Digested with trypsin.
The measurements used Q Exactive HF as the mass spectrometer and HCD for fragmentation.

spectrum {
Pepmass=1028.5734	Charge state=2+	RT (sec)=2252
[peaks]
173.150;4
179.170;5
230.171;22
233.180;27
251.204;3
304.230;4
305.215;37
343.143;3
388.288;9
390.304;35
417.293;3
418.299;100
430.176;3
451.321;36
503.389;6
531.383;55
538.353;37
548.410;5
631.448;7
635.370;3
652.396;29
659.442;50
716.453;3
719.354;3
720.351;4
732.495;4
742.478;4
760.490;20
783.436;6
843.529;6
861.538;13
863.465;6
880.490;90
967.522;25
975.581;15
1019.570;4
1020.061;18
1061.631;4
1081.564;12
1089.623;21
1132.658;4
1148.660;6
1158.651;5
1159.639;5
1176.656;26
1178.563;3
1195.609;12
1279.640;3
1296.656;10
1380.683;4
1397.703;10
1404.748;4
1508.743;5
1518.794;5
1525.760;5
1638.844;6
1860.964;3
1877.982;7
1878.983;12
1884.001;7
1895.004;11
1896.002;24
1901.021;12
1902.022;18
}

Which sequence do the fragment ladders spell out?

Charge 2+ and m/z 1028.5734 put the neutral mass of the precursor at 2055.132 Da.

y fragments, read from the C-terminus, starting with one water and one proton (19.018):
y1 451.321: +432.303 = K(+304.21)
y2 538.353: +87.032 = S
y3 652.396: +114.043 = N
y4 783.436: +131.040 = M
y5 880.490: +97.054 = P
y6 967.522: +87.032 = S
y7 1081.564: +114.042 = N
y8 1195.609: +114.045 = N
y9 1296.656: +101.047 = T
y10 1397.703: +101.047 = T
y11 1525.760: +128.057 = Q
y12 1638.844: +113.084 = L/I
Remaining mass between the last y ion and MH+: 417.30 = L/I with the terminal +304.21

b fragments, read from the N-terminus, starting with one proton (1.007):
b1 418.299: +417.292 = L/I with the terminal +304.21
b2 531.383: +113.084 = L/I
b3 659.442: +128.059 = Q
b4 760.490: +101.048 = T
b5 861.538: +101.048 = T
b6 975.581: +114.043 = N
b7 1089.623: +114.042 = N
b8 1176.656: +87.033 = S
b10 1404.748: +228.092 = a gap, perhaps D + L/I, or E + V, or M + P, or N + N
b11 1518.794: +114.046 = N
Interval from the last b ion to the full peptide (MH+ less H2O): 519.33 = a gap, perhaps K(+304.21) + S

Match: [+304.2071]-LLQTTNNSPMNSK[+304.2071], calculated mass 2055.128 Da. The masses do not tell L from I, so that choice is not read from the ladders.

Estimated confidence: near certain, 99%
Marked peaks: 418.299 (b1), 880.490 (y5), 531.383 (b2), 659.442 (b3), 305.215 (intact tag), 538.353 (y2), 451.321 (y1), 390.304 (a1), 652.396 (y3), 1176.656 (b8), 967.522 (y6), 1089.623 (b7), 760.490 (b4), 1020.061 (prec-NH3++), 975.581 (b6), 861.538 (b5), 1195.609 (y8), 1081.564 (y7), 1397.703 (y10), 1296.656 (y9), 631.448 (a3), 1148.660 (a8), 1638.844 (y12), 863.465 (y5-NH3), 503.389 (a2), 843.529 (b5-H2O), 783.436 (y4), 1158.651 (b8-H2O), 1159.639 (b8-NH3), 1525.760 (y11), 1508.743 (y11-NH3), 1518.794 (b11), 742.478 (b4-H2O), 1404.748 (b10), 732.495 (a4), 1061.631 (a7), 1019.570 (prec-H2O++), 1380.683 (y10-NH3), 343.143 (internal-PMN), 1279.640 (y9-NH3), 635.370 (y3-NH3), 430.176 (internal-NSPM)